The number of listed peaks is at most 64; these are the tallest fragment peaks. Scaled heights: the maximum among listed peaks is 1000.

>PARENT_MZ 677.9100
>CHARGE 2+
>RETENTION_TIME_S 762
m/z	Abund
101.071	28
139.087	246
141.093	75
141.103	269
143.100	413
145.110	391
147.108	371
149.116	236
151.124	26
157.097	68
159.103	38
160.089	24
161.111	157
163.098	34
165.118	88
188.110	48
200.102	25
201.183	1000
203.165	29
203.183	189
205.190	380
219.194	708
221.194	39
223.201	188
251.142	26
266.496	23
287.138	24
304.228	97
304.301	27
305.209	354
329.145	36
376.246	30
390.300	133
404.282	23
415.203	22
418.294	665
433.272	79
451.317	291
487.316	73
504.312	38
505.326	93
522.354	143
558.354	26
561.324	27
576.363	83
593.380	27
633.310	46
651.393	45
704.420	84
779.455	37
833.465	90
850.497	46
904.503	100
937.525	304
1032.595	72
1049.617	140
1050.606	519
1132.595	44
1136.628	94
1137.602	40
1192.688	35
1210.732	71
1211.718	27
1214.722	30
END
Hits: {"[+304.2054]-ISAQEAK[+304.2054]": 0.99}
Modifications: an iTRAQ 8-plex tag on the N-terminus and an iTRAQ 8-plex tag on K7
Precursor error: -1.7 ppm
Explained intensity: 28%
Source protein: Enoyl-CoA hydratase, mitochondrial (A0A3Q1EFF0)
Residues: 199-205
Species: Acanthochromis polyacanthus
Observed mass: 1353.805 Da
Residues the ladder does not order: none
Interpreted peaks:
451.317  y1
522.354  y2
651.393  y3
779.455  y4
850.497  y5
937.525  y6
418.294  b1
505.326  b2
576.363  b3
704.420  b4
833.465  b5
904.503  b6
487.316  b2-H2O
558.354  b3-H2O
390.300  a1
329.145  internal-AQE
101.071  Imm-Q
305.209  intact tag

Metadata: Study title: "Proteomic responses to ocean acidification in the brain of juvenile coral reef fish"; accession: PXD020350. The biological source of the sample is Acanthochromis polyacanthus. Recorded for this sample: material: whole brain; time: juvenile, 5 weeks old; extract: protein, tryptic peptides, SCX fractionated; mixed channels: control and elevated CO2 (short-term, long-term, inter-generational) for sensitive and tolerant parental phenotypes. Protease for the digest: trypsin. The peptides were measured on Q Exactive HF.